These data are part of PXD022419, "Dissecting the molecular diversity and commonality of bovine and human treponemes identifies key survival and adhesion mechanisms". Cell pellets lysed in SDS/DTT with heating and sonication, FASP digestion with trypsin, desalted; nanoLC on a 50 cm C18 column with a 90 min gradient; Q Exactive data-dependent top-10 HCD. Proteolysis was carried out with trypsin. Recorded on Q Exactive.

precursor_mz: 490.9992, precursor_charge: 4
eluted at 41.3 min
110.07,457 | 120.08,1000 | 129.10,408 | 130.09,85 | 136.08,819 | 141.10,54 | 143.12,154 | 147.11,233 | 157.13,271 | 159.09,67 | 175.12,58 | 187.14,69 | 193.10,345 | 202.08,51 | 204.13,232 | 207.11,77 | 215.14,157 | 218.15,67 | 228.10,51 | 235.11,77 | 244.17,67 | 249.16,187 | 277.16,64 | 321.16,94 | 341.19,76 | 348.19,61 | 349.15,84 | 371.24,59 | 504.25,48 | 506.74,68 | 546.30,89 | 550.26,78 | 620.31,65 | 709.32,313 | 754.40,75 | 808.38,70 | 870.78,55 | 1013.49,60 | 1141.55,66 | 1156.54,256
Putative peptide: IYASSVALGSGFVHC(+57.02)AHGK
ID confidence: 99%
Modified residues: carbamidomethylation on C15
Theoretical neutral mass: 1959.9625 Da
Mass error: +2.6 ppm
Cleavages seen: 10 of 18
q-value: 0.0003
Protein match: Putative nickel insertion protein (TPE_0826, S5ZL69)
Protein positions: 207-225
Stretches of unproven order: I1-Y2, S4-L8, G11-F12, H14-A16
Peak labels: {"H immonium": 110.07, "F immonium": 120.08, "y1-H2O": 129.10, "y1-NH3": 130.09, "Y immonium": 136.08, "y1": 147.11, "int(GSG)": 202.08, "y2": 204.13, "int(YA-CO)": 207.11, "int(YA)": 235.11, "a2": 249.16, "b2": 277.16, "y3": 341.19, "b3": 348.19, "int(GSGF)": 349.15, "b5-H2O": 504.25, "y9(2+)": 506.74, "y10(2+)": 550.26, "y6": 709.32, "y7": 808.38, "y11": 1156.54}